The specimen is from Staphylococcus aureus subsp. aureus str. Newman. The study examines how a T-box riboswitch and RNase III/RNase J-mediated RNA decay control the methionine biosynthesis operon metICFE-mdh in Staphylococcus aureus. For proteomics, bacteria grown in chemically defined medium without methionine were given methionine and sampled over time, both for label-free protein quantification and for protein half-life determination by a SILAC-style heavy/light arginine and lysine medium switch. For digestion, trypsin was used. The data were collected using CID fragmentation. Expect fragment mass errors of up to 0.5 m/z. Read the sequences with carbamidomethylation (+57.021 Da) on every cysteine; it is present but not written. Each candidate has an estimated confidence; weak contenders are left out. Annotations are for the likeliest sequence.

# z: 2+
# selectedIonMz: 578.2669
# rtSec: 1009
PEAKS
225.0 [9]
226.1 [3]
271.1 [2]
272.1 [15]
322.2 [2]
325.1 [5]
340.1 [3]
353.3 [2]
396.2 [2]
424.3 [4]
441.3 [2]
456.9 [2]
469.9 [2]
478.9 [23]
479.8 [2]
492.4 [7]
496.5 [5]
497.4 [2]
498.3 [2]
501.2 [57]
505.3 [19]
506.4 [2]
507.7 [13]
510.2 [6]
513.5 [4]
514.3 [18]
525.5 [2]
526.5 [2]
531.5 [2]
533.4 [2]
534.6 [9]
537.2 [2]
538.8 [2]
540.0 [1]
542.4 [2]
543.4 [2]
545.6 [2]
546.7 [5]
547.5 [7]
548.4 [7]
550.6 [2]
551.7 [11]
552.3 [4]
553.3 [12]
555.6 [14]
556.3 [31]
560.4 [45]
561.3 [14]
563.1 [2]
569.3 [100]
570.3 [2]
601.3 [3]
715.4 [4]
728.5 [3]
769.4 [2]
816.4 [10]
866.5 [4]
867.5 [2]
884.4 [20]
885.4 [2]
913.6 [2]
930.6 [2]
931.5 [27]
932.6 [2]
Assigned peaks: 272.1 y2 | 601.3 y5 | 715.4 y6 | 816.4 y7 | 931.5 y8 | 534.6 y9^2 | 225.0 b2 | 340.1 b3 | 884.4 b8 | 322.2 b3-H2O | 866.5 b8-H2O | 569.3 parent-H2O^2 | 885.4 b8+i | 932.6 y8+i
Peptide: SHDTNTIDSR[+10.0083]
Confidence: near certain
Formula: C38[13C]6H72N12[15N]4O20; Monoisotopic mass: 1154.5191 Da; Precursor mass error: +0.1 ppm; Intensity explained: 37%; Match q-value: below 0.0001; Source protein: Probable quinol oxidase subunit 3 (qoxC, Q99V38); Position in protein: 2-11; Species: Staphylococcus aureus; Neutral mass: 1154.519 Da